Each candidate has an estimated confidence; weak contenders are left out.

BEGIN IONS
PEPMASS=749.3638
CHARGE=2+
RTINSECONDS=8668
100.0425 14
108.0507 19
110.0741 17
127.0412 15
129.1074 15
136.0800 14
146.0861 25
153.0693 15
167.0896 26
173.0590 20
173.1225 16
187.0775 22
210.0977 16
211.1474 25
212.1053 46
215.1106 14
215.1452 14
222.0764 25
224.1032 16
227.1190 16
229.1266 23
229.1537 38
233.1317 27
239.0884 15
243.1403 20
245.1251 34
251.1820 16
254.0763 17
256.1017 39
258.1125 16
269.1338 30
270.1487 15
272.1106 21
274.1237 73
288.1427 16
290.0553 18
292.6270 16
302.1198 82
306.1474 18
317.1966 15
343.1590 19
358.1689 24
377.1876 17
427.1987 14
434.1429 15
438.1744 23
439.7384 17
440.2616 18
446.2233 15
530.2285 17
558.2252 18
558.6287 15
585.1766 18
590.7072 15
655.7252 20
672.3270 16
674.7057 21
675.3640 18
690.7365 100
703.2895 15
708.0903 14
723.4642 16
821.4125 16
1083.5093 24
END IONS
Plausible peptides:
* DWIDFFQELER 0.90
Molecular formula: C70H96N16O21; Calculated monoisotopic mass: 1496.6936 Da; Precursor mass error: +13.0 ppm; Explained intensity: 15%; Bond coverage: 4 of 10; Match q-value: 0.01; Residues whose order the peaks leave open: D1-W2, F6-R11
Peak annotations: y6+ 821.4125; y8+ 1083.5093; b2+ 302.1198; b4+ 530.2285; a2+ 274.1237

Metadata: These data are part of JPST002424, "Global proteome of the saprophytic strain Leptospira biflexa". Leptospira biflexa cell proteins separated by SDS-PAGE; lanes cut into sections, in-gel digested, analysed by LC-MS/MS on a Q Exactive. Sample conditions: organism: Leptospira biflexa; strain: serovar Patoc strain Patoc 1 (Paris); fraction: gel section 11. Proteolysis: trypsin. Which instrument? Q Exactive.